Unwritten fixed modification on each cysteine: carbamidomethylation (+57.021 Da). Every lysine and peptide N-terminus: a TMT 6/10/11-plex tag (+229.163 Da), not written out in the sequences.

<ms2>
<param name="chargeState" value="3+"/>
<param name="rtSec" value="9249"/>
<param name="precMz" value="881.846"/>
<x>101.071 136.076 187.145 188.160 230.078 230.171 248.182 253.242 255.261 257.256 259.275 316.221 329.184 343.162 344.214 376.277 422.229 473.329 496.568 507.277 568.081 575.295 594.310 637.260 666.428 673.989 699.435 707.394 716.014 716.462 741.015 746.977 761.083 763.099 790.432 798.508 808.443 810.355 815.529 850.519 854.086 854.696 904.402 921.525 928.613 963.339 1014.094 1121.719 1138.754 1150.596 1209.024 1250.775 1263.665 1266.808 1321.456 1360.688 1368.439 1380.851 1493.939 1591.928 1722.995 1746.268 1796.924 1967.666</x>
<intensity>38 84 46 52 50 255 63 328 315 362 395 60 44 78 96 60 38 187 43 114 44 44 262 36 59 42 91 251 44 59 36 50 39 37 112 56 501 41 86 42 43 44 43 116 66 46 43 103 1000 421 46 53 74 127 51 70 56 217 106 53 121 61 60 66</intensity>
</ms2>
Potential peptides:
1. NYSITINDLNQPLLVSRPK (confidence 0.99)
PTMs: only the fixed ones; Elemental formula: C113[13C]8H201N29[15N]2O34; Explained intensity: 64%; Backbone bonds with an ion: 15 of 18
Peaks accounted for: 101.071 = imm(Q); 136.076 = imm(Y); 230.078 = internal ND; 230.171 = cleaved tag; 316.221 = a1; 329.184 = internal TIN; 343.162 = internal IND; 344.214 = b1; 376.277 = y1; 473.329 = y2; 507.277 = b2; 594.310 = b3; 666.428 = internal PLLVSR; 699.435 = y4-NH3; 707.394 = b4; 716.462 = y4; 790.432 = b5-H2O; 798.508 = y5-NH3; 808.443 = b5; 815.529 = y5; 921.525 = b6; 928.613 = y6; 1121.719 = y8-NH3; 1138.754 = y8; 1150.596 = b8; 1266.808 = y9; 1360.688 = b10-NH3; 1380.851 = y10; 1493.939 = y11; 1591.928 = y12-NH3; 1722.995 = y13

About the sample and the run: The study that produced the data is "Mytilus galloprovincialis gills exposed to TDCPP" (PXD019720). Biological source: Mytilus galloprovincialis. Sample details: run type: fraction series; material: gills; mixed conditions: control, solvent control (acetone) and TDCPP 10 µg/L at 7 and 28 days; extract: high pH reversed-phase peptide fraction; fraction: fraction 7. Cleaved with trypsin. Source instrument: LTQ Orbitrap Elite.